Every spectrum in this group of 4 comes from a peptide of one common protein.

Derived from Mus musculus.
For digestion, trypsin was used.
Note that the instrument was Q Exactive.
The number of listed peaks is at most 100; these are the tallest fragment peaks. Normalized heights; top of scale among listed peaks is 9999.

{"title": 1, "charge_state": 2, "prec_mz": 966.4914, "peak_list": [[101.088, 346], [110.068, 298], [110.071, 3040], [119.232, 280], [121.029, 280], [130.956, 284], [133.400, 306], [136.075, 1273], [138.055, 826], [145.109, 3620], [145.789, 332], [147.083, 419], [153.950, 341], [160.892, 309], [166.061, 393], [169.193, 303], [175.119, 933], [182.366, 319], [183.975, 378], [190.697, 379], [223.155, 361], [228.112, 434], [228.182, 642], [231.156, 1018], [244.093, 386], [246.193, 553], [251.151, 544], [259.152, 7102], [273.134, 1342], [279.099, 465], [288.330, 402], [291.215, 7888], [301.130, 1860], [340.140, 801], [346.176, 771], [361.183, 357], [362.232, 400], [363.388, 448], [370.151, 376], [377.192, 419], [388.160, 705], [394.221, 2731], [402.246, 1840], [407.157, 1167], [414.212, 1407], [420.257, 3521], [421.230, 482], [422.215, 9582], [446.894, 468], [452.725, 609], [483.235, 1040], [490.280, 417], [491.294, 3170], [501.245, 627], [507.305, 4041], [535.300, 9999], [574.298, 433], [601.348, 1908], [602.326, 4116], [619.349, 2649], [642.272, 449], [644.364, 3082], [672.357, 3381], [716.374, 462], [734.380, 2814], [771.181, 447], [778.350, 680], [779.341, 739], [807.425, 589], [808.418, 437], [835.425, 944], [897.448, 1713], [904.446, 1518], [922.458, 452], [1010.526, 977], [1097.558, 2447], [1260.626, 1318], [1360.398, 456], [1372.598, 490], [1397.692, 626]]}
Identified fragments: H immonium = 110.071, Y immonium = 136.075, tag ion = 145.109, internal-LH-CO = 223.155, a1 = 231.156, internal-DQ = 244.093, internal-LH = 251.151, b1 = 259.152, internal-HY-CO = 273.134, internal-YD = 279.099, y1 = 291.215, internal-HY = 301.130, internal-HYS-H2O = 370.151, internal-HYS = 388.160, a2 = 394.221, y2-H2O = 402.246, internal-YDQ = 407.157, internal-YLH = 414.212, y2 = 420.257, b2 = 422.215, b6-H2O(2+) = 452.725, y3 = 491.294, internal-LHYS = 501.245, a3 = 507.305, b3 = 535.300, y4-H2O = 601.348, y4-NH3 = 602.326, y4 = 619.349, a4 = 644.364, b4 = 672.357, y5-H2O = 716.374, y5 = 734.380, a5 = 807.425, b5 = 835.425, y6 = 897.448, b6-H2O = 904.446, b6 = 922.458, y7 = 1010.526, y8 = 1097.558, y9 = 1260.626, y10 = 1397.692
Peptide call: [iTRAQ4plex]-NYLHYSLYDQAEK[iTRAQ4plex] (confidence 99%)

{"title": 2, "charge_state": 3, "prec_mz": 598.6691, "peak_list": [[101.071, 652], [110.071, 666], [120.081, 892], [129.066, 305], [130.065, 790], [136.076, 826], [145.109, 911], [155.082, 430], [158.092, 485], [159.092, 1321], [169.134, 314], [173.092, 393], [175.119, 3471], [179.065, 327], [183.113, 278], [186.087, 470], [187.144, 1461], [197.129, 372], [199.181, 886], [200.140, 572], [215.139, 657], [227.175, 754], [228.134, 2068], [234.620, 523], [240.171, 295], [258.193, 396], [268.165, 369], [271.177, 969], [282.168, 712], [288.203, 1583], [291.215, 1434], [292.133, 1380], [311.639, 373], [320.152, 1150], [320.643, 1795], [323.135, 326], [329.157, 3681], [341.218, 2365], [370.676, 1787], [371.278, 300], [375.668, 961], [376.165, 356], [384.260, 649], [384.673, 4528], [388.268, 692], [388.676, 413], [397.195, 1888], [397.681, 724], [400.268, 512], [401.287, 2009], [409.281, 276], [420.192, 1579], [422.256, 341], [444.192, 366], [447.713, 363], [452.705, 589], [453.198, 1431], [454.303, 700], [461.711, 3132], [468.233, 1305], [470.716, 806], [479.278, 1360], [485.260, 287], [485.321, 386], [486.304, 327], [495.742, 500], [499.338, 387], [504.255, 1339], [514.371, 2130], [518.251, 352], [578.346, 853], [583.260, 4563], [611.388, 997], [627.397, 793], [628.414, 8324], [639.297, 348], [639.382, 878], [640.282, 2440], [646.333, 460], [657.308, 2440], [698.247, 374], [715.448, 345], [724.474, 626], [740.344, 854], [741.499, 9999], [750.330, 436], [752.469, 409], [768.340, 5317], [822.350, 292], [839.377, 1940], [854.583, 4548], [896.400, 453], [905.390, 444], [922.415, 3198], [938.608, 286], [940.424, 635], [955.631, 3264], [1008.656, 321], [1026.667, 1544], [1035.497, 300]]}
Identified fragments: Q immonium = 101.071, H immonium = 110.071, tag ion = 145.109, internal-AT-H2O = 155.082, y1-NH3 = 158.092, internal-AT = 173.092, y1 = 175.119, internal-GQ = 186.087, internal-TL-CO = 187.144, internal-TL-H2O = 197.129, internal-LL-CO = 199.181, internal-LN-CO = 200.140, internal-TL = 215.139, internal-LL = 227.175, internal-LN = 228.134, b3(2+) = 234.620, y2-NH3 = 271.177, b1 = 282.168, y2 = 288.203, b4(2+) = 292.133, b5-H2O(2+) = 311.639, b5(2+) = 320.643, internal-LLN = 341.218, b6-H2O(2+) = 375.668, y3-NH3 = 384.260, b6(2+) = 384.673, b2 = 397.195, y3 = 401.287, b7(2+) = 420.192, internal-LLNL = 454.303, b8-H2O(2+) = 461.711, b3 = 468.233, b8(2+) = 470.716, y4 = 514.371, b9-H2O(2+) = 518.251, b4 = 583.260, y5-NH3 = 611.388, y5 = 628.414, b5 = 640.282, y6-NH3 = 724.474, a6 = 740.344, y6 = 741.499, b6-H2O = 750.330, b6 = 768.340, b7-NH3 = 822.350, b7 = 839.377, y7 = 854.583, b8-H2O = 922.415, y8-NH3 = 938.608, b8 = 940.424, y8 = 955.631, y9-H2O = 1008.656, y9 = 1026.667, b9-H2O = 1035.497
Peptide call: [iTRAQ4plex]-HDADGQATLLNLLLR (confidence 99%)

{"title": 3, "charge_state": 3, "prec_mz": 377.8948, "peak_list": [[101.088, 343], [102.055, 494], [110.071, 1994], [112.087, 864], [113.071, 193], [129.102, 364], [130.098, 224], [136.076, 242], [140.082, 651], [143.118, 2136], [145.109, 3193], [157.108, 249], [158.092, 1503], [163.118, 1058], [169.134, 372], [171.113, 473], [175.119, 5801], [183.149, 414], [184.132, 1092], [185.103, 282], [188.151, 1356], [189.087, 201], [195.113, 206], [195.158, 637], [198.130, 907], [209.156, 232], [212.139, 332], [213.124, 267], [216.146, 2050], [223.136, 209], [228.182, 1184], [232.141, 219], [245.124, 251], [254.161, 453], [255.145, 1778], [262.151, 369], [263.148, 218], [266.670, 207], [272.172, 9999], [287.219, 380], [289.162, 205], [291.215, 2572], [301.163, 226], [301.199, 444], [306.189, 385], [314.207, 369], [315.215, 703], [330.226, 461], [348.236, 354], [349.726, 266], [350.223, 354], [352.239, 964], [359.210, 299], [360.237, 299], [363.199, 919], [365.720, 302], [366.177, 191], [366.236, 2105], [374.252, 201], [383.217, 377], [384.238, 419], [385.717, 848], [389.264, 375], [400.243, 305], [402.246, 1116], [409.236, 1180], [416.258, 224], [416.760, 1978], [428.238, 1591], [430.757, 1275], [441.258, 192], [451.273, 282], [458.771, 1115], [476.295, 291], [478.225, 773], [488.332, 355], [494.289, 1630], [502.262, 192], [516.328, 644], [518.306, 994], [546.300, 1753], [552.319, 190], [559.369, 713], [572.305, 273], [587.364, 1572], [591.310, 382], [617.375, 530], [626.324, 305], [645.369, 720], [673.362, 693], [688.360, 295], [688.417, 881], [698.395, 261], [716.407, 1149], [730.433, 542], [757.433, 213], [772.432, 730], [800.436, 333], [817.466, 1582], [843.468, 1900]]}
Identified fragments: E immonium = 102.055, R-NH3 immonium = 112.087, tag ion = 145.109, y1-H2O = 157.108, y1-NH3 = 158.092, y1 = 175.119, a1 = 188.151, b1 = 216.146, y2-H2O = 254.161, y2-NH3 = 255.145, y2 = 272.172, a2 = 287.219, b2 = 315.215, internal-GK[iTRAQ4plex] = 330.226, y5(2+) = 365.720, b5(2+) = 366.236, a3 = 374.252, b3-H2O = 384.238, b3 = 402.246, y6(2+) = 409.236, b6(2+) = 430.757, b4-H2O = 441.258, y7(2+) = 458.771, internal-VSGK[iTRAQ4plex] = 516.328, internal-SGK[iTRAQ4plex]E = 546.300, y5 = 730.433, y6-NH3 = 800.436, y6 = 817.466
Peptide call: [iTRAQ4plex]-AVSGK[iTRAQ4plex]EPR (confidence 99%)

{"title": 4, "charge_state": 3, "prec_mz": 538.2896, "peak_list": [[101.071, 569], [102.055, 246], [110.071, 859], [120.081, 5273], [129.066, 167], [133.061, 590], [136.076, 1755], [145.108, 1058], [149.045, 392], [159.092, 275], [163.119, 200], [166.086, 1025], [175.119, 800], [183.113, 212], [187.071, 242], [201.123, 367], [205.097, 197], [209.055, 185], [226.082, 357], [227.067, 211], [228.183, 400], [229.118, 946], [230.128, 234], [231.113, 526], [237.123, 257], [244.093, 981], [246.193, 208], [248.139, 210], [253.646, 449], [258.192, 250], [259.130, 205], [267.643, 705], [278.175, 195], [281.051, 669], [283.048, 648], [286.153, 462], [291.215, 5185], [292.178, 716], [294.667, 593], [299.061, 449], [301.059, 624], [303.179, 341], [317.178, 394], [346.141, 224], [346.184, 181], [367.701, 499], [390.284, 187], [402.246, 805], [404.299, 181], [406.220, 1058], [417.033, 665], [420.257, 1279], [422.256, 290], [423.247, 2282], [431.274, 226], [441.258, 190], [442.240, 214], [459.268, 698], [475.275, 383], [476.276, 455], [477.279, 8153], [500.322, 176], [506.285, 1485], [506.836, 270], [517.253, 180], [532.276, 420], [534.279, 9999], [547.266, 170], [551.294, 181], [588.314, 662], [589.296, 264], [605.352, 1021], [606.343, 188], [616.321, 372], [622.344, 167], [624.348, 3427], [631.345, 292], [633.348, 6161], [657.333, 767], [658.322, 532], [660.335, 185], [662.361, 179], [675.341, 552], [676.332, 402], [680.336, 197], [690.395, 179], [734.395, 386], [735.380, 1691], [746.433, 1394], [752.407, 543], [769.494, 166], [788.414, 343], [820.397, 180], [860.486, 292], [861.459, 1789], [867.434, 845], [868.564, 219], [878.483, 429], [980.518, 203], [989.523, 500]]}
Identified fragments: Q immonium = 101.071, E immonium = 102.055, F immonium = 120.081, tag ion = 145.108, internal-GE = 187.071, internal-LD-CO = 201.123, internal-FG = 205.097, internal-LD = 229.118, internal-DQ = 244.093, y1 = 291.215, b1 = 292.178, y5-H2O(2+) = 367.701, y2-H2O = 402.246, b2 = 406.220, y2 = 420.257, y3-H2O = 459.268, y3 = 477.279, a3 = 506.285, b3-NH3 = 517.253, b3 = 534.279, a4 = 605.352, y4-H2O = 606.343, b4-NH3 = 616.321, y4 = 624.348, b4 = 633.348, y5-H2O = 734.395, y5-NH3 = 735.380, b5 = 746.433, y5 = 752.407, b6 = 861.459, y6 = 867.434, y7 = 980.518, b7 = 989.523
Peptide call: [iTRAQ4plex]-FNQVLDQFGEK[iTRAQ4plex] (confidence 99%)

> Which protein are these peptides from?
26S proteasome non-ATPase regulatory subunit 3 (Psmd3, P14685).

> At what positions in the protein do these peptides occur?
AVSGKEPR (81-88), HDADGQATLLNLLLR (238-252), NYLHYSLYDQAEK (253-265), FNQVLDQFGEK (371-381).

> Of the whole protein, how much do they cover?
9% of the protein: 47 of 530 residues.